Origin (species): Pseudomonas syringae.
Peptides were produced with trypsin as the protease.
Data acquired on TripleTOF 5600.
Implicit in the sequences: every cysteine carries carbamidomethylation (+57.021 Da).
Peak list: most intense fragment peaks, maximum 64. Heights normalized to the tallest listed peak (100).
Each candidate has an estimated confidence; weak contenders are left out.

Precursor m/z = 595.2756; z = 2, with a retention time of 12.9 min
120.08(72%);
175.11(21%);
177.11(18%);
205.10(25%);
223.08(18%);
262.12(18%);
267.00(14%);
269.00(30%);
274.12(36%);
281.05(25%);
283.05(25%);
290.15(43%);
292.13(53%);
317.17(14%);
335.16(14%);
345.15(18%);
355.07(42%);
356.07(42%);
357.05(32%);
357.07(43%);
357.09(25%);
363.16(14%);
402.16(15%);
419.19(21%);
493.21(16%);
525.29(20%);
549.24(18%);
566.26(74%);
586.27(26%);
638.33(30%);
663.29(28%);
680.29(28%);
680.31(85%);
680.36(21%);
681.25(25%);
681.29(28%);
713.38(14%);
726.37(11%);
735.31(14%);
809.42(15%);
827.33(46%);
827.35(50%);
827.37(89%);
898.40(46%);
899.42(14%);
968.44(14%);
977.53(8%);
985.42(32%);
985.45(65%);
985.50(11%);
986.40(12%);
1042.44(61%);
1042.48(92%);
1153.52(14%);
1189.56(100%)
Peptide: FGSAFNFEDR
Reliability: near certain, 99%
Next best: none found
Mods: none; Elemental formula: C54H72N14O17; Explained intensity: 43%; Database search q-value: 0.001; Precursor neutral mass: 1188.537 Da
Fragment ions: 120.08 immonium F | 205.10 b2 | 262.12 int. FN | 274.12 b3-18 | 290.15 y2 | 292.13 b3 | 345.15 b4-18 | 363.16 b4 | 402.16 y3-17 | 419.19 y3 | 493.21 y8^2 | 549.24 y4-17 | 566.26 y4 | 586.27 precursor-18^2 | 680.29 y5 | 827.37 y6 | 898.40 y7 | 985.45 y8 | 1042.48 y9